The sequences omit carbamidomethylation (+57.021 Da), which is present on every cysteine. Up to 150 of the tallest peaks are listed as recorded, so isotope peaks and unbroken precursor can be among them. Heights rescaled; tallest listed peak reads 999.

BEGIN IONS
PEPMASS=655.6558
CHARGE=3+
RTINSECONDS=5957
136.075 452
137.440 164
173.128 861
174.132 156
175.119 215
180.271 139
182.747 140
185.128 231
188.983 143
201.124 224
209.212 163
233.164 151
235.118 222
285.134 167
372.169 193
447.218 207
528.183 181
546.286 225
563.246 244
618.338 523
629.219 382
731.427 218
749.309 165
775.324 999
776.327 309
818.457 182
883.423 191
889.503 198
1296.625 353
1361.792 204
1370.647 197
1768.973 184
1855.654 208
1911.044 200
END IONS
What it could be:
1) TVPFSHEDYASLCVLAR, fairly high, 90%
Elemental formula: C87H133N23O27S; Theoretical neutral mass: 1963.9462 Da; Precursor mass error: -0.3 ppm; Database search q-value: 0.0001; Protein's organism: Sparus aurata; Observed mass: 1963.946 Da
Fragment matches: y1 at 175.12; y5 at 618.34; y6 at 731.43; y7 at 818.46; y8 at 889.50; y11 at 1296.63; b2 at 201.12; a2 at 173.13; FSH internal at 372.17; immonium Y at 136.08; a2 isotope at 174.13

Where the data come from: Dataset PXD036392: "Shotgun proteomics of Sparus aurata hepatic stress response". organism=Sparus aurata. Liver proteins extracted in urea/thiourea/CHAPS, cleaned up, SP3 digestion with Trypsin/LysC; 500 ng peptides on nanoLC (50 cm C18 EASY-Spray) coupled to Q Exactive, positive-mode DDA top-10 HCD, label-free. Recorded for this sample: material: liver; trial: net handling; time: 45 days. The digest was prepared with trypsin. The data come from Q Exactive.